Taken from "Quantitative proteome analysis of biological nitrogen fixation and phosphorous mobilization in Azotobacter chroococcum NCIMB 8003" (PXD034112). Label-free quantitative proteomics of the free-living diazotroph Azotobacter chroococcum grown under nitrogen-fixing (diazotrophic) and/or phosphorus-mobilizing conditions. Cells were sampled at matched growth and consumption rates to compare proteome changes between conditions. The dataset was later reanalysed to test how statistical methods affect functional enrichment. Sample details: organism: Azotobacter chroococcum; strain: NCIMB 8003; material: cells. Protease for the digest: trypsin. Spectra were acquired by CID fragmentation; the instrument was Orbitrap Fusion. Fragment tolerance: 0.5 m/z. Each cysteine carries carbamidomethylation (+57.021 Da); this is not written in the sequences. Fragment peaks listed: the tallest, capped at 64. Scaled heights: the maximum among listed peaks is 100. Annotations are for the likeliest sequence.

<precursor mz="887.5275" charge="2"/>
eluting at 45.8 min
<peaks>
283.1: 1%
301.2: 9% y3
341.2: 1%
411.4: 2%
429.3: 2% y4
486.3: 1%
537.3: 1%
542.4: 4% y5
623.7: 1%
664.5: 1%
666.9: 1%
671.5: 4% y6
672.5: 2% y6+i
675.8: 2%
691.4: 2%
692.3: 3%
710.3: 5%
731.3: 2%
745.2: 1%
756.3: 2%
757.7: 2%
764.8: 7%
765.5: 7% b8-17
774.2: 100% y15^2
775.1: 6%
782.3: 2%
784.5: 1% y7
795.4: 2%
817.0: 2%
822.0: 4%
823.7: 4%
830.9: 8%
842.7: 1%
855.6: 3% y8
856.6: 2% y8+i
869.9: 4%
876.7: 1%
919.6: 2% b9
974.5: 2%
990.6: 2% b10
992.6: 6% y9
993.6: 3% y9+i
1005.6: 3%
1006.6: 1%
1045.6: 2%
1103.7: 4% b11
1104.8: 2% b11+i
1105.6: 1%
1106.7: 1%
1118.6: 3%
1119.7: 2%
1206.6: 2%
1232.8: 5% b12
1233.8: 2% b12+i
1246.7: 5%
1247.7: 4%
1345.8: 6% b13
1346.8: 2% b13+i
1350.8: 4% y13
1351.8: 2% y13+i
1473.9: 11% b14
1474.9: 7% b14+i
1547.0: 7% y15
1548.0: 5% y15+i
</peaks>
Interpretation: NIPVGSTIHAIELKPGK, confident, 99%
Modifications: none
Calculated mass: 1773.0149 Da
Mass error: +14.4 ppm
Intensity explained: 68%
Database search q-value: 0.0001
Order not fixed by the main ion series: N1-I2, P3-V4, G5-I8, P15-K17